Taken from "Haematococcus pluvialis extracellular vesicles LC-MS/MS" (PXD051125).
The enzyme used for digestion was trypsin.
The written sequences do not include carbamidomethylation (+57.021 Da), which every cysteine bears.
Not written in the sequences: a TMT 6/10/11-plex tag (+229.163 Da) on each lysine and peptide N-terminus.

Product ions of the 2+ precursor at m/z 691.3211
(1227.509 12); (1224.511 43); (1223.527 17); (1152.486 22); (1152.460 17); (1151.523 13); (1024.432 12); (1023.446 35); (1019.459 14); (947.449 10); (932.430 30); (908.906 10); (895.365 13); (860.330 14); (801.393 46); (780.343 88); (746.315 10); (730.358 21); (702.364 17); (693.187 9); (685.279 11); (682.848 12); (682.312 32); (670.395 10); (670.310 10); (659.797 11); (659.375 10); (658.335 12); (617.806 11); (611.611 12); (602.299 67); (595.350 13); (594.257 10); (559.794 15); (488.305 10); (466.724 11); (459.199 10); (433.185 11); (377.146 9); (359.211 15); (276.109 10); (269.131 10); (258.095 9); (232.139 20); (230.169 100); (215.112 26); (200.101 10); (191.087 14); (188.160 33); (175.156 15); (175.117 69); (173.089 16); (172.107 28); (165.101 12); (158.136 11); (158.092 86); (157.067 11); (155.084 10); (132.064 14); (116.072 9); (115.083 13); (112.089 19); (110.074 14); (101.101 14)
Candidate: EQDGAAMSMGR (99%)
Molecular formula: C51[13C]4H93N16[15N]O20S2
Precursor error: -3.8 ppm
Measured neutral mass: 1380.628 Da
Order not shown by the fragments: G4-A5
What each peak is:
(1227.509 12) [?]; (1224.511 43) [?]; (1223.527 17) [?]; (1152.486 22) [?]; (1152.460 17) [?]; (1151.523 13) [?]; (1024.432 12) [?]; (1023.446 35) [y10]; (1019.459 14) [b8]; (947.449 10) [?]; (932.430 30) [b7]; (908.906 10) [?]; (895.365 13) [y9]; (860.330 14) [?]; (801.393 46) [b6]; (780.343 88) [y8]; (746.315 10) [?]; (730.358 21) [b5]; (702.364 17) [?]; (693.187 9) [?]; (685.279 11) [?]; (682.848 12) [?]; (682.312 32) [p-H2O 2+]; (670.395 10) [?]; (670.310 10) [?]; (659.797 11) [?]; (659.375 10) [?]; (658.335 12) [?]; (617.806 11) [?]; (611.611 12) [?]; (602.299 67) [b3]; (595.350 13) [?]; (594.257 10) [?]; (559.794 15) [?]; (488.305 10) [?]; (466.724 11) [?]; (459.199 10) [?]; (433.185 11) [y4-NH3]; (377.146 9) [?]; (359.211 15) [b1]; (276.109 10) [?]; (269.131 10) [?]; (258.095 9) [?]; (232.139 20) [y2]; (230.169 100) [whole tag]; (215.112 26) [y2-NH3]; (200.101 10) [internal GAA]; (191.087 14) [?]; (188.160 33) [?]; (175.156 15) [?]; (175.117 69) [y1]; (173.089 16) [?]; (172.107 28) [?]; (165.101 12) [?]; (158.136 11) [?]; (158.092 86) [y1-NH3]; (157.067 11) [?]; (155.084 10) [?]; (132.064 14) [?]; (116.072 9) [?]; (115.083 13) [?]; (112.089 19) [?]; (110.074 14) [?]; (101.101 14) [?]